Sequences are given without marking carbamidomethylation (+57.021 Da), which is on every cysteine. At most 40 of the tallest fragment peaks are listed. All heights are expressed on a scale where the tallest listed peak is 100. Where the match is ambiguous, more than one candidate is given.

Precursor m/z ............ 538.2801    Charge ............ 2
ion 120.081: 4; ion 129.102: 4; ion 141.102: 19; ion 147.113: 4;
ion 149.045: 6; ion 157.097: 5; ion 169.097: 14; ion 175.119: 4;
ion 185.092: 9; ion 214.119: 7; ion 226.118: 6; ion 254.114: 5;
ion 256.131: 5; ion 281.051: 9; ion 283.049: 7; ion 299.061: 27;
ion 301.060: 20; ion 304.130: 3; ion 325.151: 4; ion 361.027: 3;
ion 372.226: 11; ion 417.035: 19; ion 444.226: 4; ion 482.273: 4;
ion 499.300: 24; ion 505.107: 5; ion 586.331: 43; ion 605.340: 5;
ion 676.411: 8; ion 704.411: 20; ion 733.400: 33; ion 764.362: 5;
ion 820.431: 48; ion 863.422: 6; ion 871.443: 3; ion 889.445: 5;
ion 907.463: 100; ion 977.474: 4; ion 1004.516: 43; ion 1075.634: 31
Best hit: APSSFSPLNR (confident)
Modifications: none; Precursor mass error: -0.1 ppm; Backbone bonds with an ion: 7 of 9; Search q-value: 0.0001
Marked peaks: 175.12 -> y1, 499.30 -> y4, 586.33 -> y5, 733.40 -> y6, 820.43 -> y7, 907.46 -> y8, 1004.52 -> y9, 169.10 -> b2, 256.13 -> b3, 482.27 -> y4-NH3, 889.45 -> y8-H2O, 325.15 -> b4-H2O, 141.10 -> a2, 157.10 -> int PS-CO, 185.09 -> int PS, 120.08 -> imm F

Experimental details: Species listed for the study: Spodoptera frugiperda and Trichoplusia ni. Peptides were produced with trypsin as the protease. Where isotope peaks gave a fragment's charge, it was converted to its singly charged m/z.